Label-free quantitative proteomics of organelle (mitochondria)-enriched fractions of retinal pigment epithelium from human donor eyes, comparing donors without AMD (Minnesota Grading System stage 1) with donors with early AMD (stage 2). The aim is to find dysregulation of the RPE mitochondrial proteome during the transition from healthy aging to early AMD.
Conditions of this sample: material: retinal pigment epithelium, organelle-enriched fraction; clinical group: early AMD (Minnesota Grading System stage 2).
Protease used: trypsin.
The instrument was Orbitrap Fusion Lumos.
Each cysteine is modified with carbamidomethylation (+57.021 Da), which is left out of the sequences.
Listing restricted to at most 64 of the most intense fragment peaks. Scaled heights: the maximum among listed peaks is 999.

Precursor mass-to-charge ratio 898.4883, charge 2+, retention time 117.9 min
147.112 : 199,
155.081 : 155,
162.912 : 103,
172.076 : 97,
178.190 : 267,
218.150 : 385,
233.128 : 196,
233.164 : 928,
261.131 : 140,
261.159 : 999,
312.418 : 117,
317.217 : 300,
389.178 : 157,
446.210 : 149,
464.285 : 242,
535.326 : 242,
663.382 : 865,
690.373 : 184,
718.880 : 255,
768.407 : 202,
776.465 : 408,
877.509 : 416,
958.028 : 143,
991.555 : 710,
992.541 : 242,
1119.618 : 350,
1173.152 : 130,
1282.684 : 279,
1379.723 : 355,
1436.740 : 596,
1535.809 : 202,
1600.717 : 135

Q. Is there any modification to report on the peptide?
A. None.

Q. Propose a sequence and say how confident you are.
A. FLVGPYQNTIGAAFVAK, 0.99

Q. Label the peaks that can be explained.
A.
* 147.112 = y(1)
* 155.081 = internal GP
* 218.150 = y(2)
* 233.164 = a(2)
* 261.159 = b(2)
* 317.217 = y(3)
* 389.178 = internal PYQ
* 464.285 = y(4)
* 535.326 = y(5)
* 663.382 = y(7)
* 690.373 = y(13)^2
* 718.880 = y(14)^2
* 768.407 = y(15)^2
* 776.465 = y(8)
* 877.509 = y(9)
* 991.555 = y(10)
* 1119.618 = y(11)
* 1282.684 = y(12)
* 1379.723 = y(13)
* 1436.740 = y(14)
* 1535.809 = y(15)

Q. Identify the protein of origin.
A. Ras-related protein Rab-24 (RAB24, Q969Q5), residues 32 to 48.